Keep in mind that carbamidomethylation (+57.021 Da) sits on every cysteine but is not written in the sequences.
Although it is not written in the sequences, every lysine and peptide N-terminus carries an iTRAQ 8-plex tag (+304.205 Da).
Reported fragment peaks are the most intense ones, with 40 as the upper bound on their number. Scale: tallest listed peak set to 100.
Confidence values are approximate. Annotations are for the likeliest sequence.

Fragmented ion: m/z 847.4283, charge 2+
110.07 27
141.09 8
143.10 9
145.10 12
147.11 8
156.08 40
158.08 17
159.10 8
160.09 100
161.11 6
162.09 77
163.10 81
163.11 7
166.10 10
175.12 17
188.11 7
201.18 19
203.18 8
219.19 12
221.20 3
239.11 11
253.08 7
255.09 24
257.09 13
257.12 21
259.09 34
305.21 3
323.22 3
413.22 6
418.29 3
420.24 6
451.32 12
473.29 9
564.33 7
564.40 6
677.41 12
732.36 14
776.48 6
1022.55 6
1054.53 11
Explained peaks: y1 (156.08), imm(H) (110.07), y2 (257.12), b4 (677.41), y2-H2O (239.11), b3 (564.33), b7 (1022.55), y4 (413.22), b5 (776.48), cleaved tag (305.21)
Call: TTGIVMDSGDGVTH - 90%
Mods: only the fixed ones; Calculated monoisotopic mass: 1692.8296 Da; Bond coverage: 7 of 13; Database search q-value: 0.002; Measured neutral mass: 1692.842 Da; Peptide ends: one end was not made by the enzyme

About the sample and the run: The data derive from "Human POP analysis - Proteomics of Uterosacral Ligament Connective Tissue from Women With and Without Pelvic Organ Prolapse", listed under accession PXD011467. Sample origin: Homo sapiens. Sample conditions: material: uterosacral ligament connective tissue. Digest: trypsin. The spectra were recorded on Q Exactive.